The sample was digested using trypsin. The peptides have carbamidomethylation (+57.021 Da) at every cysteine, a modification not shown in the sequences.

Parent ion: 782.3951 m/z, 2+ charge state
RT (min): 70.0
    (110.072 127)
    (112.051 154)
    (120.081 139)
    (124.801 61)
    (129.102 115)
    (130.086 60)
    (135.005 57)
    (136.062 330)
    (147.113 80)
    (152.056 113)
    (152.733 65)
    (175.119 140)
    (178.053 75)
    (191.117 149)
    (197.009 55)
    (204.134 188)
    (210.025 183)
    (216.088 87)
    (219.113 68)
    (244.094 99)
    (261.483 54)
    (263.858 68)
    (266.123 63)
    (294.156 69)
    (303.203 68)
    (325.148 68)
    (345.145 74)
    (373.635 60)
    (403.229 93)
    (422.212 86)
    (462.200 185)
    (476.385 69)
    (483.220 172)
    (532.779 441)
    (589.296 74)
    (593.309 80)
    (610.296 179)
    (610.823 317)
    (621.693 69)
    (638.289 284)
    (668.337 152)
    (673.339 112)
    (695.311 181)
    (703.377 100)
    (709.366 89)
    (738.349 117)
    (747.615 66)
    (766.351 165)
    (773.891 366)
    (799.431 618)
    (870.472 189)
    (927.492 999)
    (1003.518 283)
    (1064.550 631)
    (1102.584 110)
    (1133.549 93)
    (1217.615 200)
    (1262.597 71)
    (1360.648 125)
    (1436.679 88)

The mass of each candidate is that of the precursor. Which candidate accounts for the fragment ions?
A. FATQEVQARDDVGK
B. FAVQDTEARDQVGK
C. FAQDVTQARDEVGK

Choice C, FAQDVTQARDEVGK. Count of matched b and y ions: 6 for A, 7 for B and 11 for C.

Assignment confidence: very high
What each peak is: y1 at 147.113, y2 at 204.134, y3 at 303.203, y6 at 703.377, y9 at 1003.518, y10 at 1102.584, y11 at 1217.615, y12 2+ at 673.339, b2 at 219.113, b4 at 462.200, b12 at 1360.648, y1-H2O at 129.102, y1-NH3 at 130.086, a2 at 191.117, immonium F at 120.081